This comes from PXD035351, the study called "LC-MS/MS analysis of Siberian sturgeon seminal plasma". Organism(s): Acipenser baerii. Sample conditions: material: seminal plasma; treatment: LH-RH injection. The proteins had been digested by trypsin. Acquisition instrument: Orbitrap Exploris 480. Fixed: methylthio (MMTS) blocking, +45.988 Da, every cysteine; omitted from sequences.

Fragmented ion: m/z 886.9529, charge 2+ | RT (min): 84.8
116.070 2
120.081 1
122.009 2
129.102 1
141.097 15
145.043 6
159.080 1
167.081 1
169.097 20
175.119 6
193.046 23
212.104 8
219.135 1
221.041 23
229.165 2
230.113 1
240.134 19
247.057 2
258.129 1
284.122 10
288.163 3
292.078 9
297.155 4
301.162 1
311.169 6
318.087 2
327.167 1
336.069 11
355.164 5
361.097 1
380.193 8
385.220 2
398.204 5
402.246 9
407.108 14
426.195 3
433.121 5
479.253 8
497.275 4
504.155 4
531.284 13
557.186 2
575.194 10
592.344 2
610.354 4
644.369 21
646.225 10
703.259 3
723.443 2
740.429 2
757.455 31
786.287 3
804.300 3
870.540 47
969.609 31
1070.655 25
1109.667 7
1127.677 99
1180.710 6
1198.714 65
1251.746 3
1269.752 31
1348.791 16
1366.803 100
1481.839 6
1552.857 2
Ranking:
1. ACADPAAGTVILLENLR [99%]
PTMs: only the fixed ones
Matched intensity: 90%
Neutral mass: 1771.891 Da
Annotated peaks: 175.119 (y1), 402.246 (y3), 531.284 (y4), 644.369 (y5), 757.455 (y6), 870.540 (y7), 969.609 (y8), 1070.655 (y9), 1127.677 (y10), 1198.714 (y11), 1269.752 (y12), 1366.803 (y13), 1481.839 (y14), 1552.857 (y15), 221.041 (b2), 292.078 (b3), 407.108 (b4), 504.155 (b5), 575.194 (b6), 646.225 (b7), 703.259 (b8), 804.300 (b9), 385.220 (y3-NH3), 740.429 (y6-NH3), 1109.667 (y10-H2O), 1180.710 (y11-H2O), 1251.746 (y12-H2O), 1348.791 (y13-H2O), 557.186 (b6-H2O), 786.287 (b9-H2O), 193.046 (a2), 169.097 (int PA), 212.104 (int AGT-H2O), 230.113 (int AGT), 240.134 (int PAA), 284.122 (int ADP), 297.155 (int PAAG), 336.069 (int CAD), 355.164 (int ADPA), 398.204 (int PAAGT), 433.121 (int CADP)